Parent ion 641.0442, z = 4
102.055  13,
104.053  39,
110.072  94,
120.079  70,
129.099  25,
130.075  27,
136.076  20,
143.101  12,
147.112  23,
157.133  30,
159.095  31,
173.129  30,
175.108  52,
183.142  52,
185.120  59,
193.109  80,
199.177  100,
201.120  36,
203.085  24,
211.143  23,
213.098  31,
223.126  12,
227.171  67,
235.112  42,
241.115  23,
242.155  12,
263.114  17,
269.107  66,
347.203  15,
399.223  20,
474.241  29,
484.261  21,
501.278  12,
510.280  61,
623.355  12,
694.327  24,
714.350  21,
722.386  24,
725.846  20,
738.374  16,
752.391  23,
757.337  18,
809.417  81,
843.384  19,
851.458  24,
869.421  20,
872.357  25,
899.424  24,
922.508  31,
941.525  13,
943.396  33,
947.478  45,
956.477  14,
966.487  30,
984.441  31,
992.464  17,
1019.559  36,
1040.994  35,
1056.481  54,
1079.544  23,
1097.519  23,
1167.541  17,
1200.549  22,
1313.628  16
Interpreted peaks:
ion	m/z
imm H	110.072
imm F	120.079
b2+	269.107
imm M	104.053
y17++	1040.994
y2-NH3++	130.075
y15++	899.424
y17+++	694.327
a2+	241.115
y10+	1200.549
y6+	714.350
y4+	484.261
y12++	725.846
y7+	843.384
y16++	992.464
y11+	1313.628
y3+	347.203
y8+	956.477
imm E	102.055
Candidate sequences:
  HMPDPWAEFHLEDIETEHATR, 0.99
Mods: none
Molecular formula: C113H161N31O36S
Theoretical neutral mass: 2560.1441 Da
Error: +1.4 ppm
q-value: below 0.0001
Source protein: Eukaryotic elongation factor 2 kinase (EEF2K, A0A8V0Z243)
Organism: Gallus gallus
Precursor neutral mass: 2560.148 Da

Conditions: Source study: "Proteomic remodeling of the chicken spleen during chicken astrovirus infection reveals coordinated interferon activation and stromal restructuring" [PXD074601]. This sample is of Gallus gallus origin. The study asks how chicken astrovirus infection, linked to white chick syndrome, changes the spleen proteome. Twenty-one-day-old specific-pathogen-free White Leghorn chickens were orally infected with the virus or given PBS, and spleens taken 4 days later were compared by label-free quantitative proteomics and integrated with earlier RNA-seq data. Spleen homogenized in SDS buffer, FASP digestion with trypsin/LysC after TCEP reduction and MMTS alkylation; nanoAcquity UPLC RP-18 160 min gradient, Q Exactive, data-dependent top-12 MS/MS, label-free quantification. Experimental condition: strain: specific-pathogen-free White Leghorn; material: spleen; time: 4 days post-infection. The protein sample was treated with trypsin for digestion. Acquired on Q Exactive.